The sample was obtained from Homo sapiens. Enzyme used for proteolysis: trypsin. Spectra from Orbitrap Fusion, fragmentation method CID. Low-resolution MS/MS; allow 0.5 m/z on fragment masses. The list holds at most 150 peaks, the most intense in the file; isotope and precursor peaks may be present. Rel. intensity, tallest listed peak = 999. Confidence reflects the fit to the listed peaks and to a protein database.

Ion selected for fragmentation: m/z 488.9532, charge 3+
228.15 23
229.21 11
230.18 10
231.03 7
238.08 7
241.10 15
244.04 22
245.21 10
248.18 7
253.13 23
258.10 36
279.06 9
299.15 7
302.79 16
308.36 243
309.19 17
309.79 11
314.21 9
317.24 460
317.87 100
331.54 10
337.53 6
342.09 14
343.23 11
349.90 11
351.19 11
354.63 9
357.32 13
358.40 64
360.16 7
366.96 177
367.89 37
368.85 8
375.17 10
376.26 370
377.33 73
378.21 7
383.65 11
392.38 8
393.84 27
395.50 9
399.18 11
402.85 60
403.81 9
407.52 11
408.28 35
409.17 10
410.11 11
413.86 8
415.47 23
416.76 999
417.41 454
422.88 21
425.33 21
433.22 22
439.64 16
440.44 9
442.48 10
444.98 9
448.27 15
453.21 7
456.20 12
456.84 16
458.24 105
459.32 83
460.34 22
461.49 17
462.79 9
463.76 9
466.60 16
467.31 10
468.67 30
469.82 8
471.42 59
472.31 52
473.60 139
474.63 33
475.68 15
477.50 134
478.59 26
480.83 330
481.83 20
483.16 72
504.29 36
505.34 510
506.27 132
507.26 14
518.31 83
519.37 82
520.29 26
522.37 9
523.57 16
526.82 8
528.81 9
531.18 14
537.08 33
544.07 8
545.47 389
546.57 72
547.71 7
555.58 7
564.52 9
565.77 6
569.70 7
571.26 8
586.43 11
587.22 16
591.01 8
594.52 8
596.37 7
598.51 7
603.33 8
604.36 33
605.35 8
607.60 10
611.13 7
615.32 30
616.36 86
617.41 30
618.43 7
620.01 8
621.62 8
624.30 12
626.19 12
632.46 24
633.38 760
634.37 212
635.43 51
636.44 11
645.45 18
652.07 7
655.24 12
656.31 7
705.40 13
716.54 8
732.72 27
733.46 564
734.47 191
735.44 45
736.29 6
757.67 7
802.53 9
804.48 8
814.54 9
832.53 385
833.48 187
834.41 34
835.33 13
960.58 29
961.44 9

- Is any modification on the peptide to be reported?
  Yes - a TMT 6/10/11-plex tag on the N-terminus and a TMT 6/10/11-plex tag on K8.

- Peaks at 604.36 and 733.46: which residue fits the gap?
  The spacing comes out at 129.10. That corresponds to glutamate (E), residue mass 129.04.

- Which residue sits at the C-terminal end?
  The residue is lysine (K).

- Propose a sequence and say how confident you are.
  - [TMT6plex]-LFNEVQEK[TMT6plex]: 98%

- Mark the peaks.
  416.76: b5^2, 633.38: y3, 733.46: b4, 505.34: y2, 317.24: y3^2, 545.47: b7^2, 832.53: b5, 376.26: y1, 480.83: b6^2, 634.37: y3 M+1, 734.47: b4 M+1, 833.48: b5 M+1, 366.96: y4^2, 506.27: y2 M+1, 616.36: y3-NH3, 377.33: y1 M+1, 604.36: b3, 617.41: y3-NH3 M+1, 960.58: b6, 961.44: b6 M+1, 605.35: b3 M+1

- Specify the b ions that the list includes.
  b3, b4, b5, b6 and b7.

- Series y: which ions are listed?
  y1, y2, y3 and y4.